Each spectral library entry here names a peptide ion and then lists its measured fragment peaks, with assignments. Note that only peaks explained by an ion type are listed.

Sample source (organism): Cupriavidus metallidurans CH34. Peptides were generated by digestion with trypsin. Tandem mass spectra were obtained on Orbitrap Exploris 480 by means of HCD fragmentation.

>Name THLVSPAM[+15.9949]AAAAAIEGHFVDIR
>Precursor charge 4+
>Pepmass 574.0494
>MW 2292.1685
          mz    INTENSITY   assignment
======================================
     158.093           16       y1-NH3
     175.119           69           y1
     214.119           20 internal-AAA
     239.113           25           b2
     285.158            9 internal-AAAA
     288.203          100           y2
     352.197           28           b3
     427.214           16         b8++
     451.267           12           b4
     520.285           23       b5-H2O
     538.301           32           b5
     614.329            9        y11++
     649.368           16           y5
     676.371            9    y13-H2O++
     706.388           40           b7
     843.449           22           y7
     972.485           32           y8
    1085.569           13           y9
    1156.606           13          y10
How sure: 0.99

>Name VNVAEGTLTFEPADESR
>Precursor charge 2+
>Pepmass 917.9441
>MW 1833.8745
          mz    INTENSITY   assignment
======================================
     169.097           10  internal-PA
     171.113            7  internal-VA
     175.119           15           y1
     186.123           15           a2
     197.092           11       b2-NH3
     214.118          100           b2
     258.109            5 internal-AEG
     262.152           13           y2
     285.157           12 internal-NVA
     300.155            8 internal-VAE
     313.187           37           b3
     391.194           31           y3
     654.314            7       b7-NH3
     657.281            7       y6-NH3
     674.313           74           y6
     785.335            6       y7-H2O
     803.353           21           y7
     950.421           41           y8
    1051.473           54           y9
    1164.550           34          y10
    1265.591           13          y11
    1322.620           62          y12
    1434.646            8      y13-NH3
    1451.662           32          y13
    1522.694           24          y14
How sure: 0.99